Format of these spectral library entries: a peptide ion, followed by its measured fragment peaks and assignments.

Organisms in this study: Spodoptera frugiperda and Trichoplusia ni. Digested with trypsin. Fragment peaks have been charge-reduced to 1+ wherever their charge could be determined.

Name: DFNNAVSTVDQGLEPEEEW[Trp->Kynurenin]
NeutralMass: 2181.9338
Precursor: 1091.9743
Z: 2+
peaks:
110.072:4%
118.065:2%
120.081:15% = immonium F
129.066:5%
129.102:5%
130.087:2%
136.076:6%
141.102:2%
143.118:2% = internal AV-28
146.060:6%
147.113:4%
163.087:13%
169.097:3%
169.133:2%
171.113:3% = internal AV
175.119:6%
181.097:2%
186.087:3% = internal NA
191.081:3% = y1-18
197.129:3%
199.108:10% = internal EP-28
201.123:2% = internal TV
209.092:53% = y1
211.144:2%
213.086:3%
215.139:2% = internal LE-28
227.103:28% = internal EP
229.094:7% = internal NN
235.108:6% = a2
241.082:11% = internal EE-18
243.134:3% = internal LE
244.092:3% = internal DQ
244.165:2%
259.093:14% = internal EE
262.119:4% = internal FN
263.103:4% = b2
274.118:5%
285.156:2% = internal NAV
300.129:8% = internal NNA
301.112:8% = internal DQG
320.124:29% = y2-18
338.134:18% = y2
352.113:3%
354.177:2%
356.145:30% = internal EPE
359.133:2% = b3-18
370.124:5% = internal EEE-18
373.154:3%
376.162:2% = internal FNN
377.144:3% = b3
385.149:3%
388.136:6% = internal EEE
403.167:3%
430.172:2%
431.153:5%
447.198:4% = internal FNNA
449.166:13% = y3-18
457.191:4%
467.177:13% = y3
472.225:5%
474.162:2% = b4-17
484.217:2%
485.187:32% = internal EPEE
491.189:5% = b4
517.201:5%
528.172:5%
534.234:2% = a5
543.245:3%
545.199:9% = b5-17
552.236:2%
560.198:2%
562.226:36% = b5
578.207:3% = y4-18
581.234:3%
596.218:4% = y4
599.244:5%
616.272:8%
627.239:5%
628.258:2%
633.291:2%
644.264:9% = b6-17
647.265:2%
657.250:4%
661.297:9% = b6
675.263:17% = y5-18
683.334:2%
693.272:100% = y5
701.344:2%
715.266:5%
732.300:3%
794.364:3%
812.378:2%
813.365:2%
814.345:3%
822.318:4% = y6
831.367:2% = b8-18
1072.549:2%
1073.535:2%
1140.584:4%
1455.720:6%
Confidence: high, 90%

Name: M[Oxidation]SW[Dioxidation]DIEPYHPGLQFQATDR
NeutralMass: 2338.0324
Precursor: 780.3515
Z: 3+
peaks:
110.072:51% = immonium H
115.051:2%
120.081:5% = immonium F
125.071:2%
129.102:5%
130.087:2%
136.076:7% = immonium Y
138.066:2%
143.082:5%
146.060:4%
147.113:4%
155.082:4% = internal PG
158.093:1% = y1-17
163.087:2%
170.092:1%
171.077:4% = b2-64
174.055:11%
175.119:17% = y1
189.070:2%
191.082:2%
200.139:2%
201.124:4% = internal DI-28
202.050:3%
207.080:9% = a2
215.139:1% = internal IE-28
221.105:1%
226.083:2%
226.118:2%
228.134:2%
229.117:2% = internal DI
233.129:4% = internal PY-28
234.091:3%
235.075:9% = b2
235.119:5% = internal HP
243.135:2% = internal IE
244.093:2%
261.125:2% = internal PY
261.156:5%
268.165:3% = internal PGL
271.072:2%
273.136:4% = internal YH-28
297.156:2%
301.129:4% = internal YH
315.167:2%
329.123:3%
334.103:4% = internal W[Dioxidation]D
340.124:3%
349.175:2%
358.130:2%
370.188:5%
374.240:3%
391.197:2% = y3
396.227:2% = internal PGLQ
398.182:15% = internal PYH
403.125:4% = internal SW[Dioxidation]D-18
413.109:2%
421.136:4% = internal SW[Dioxidation]D
431.121:4%
453.145:4% = b3
459.113:1%
462.231:4% = y4
481.220:6%
504.173:3% = b4-64
509.215:4%
516.208:2%
527.225:3% = internal EPYH
544.203:1%
550.154:2%
568.169:7% = b4
590.289:4% = y5
640.307:2%
653.255:2%
673.397:3%
716.397:1%
737.358:9% = y6
755.340:3%
810.294:1% = b6
829.490:1%
829.899:2% = y14^2+
830.385:2%
865.416:7% = y7
869.401:2%
958.464:5%
978.505:3% = y8
997.456:2%
1035.523:13% = y9
1061.614:2%
1073.541:1%
1090.561:3%
1115.554:4% = y10-17
1132.575:100% = y10
1227.672:2%
1251.625:12% = y11-18
1269.636:17% = y11
1442.680:2%
1529.751:26% = y13
1640.781:14% = y14-18
1771.880:3% = y15
1886.900:5% = y16
2192.017:2% = y18
Confidence: high, 90%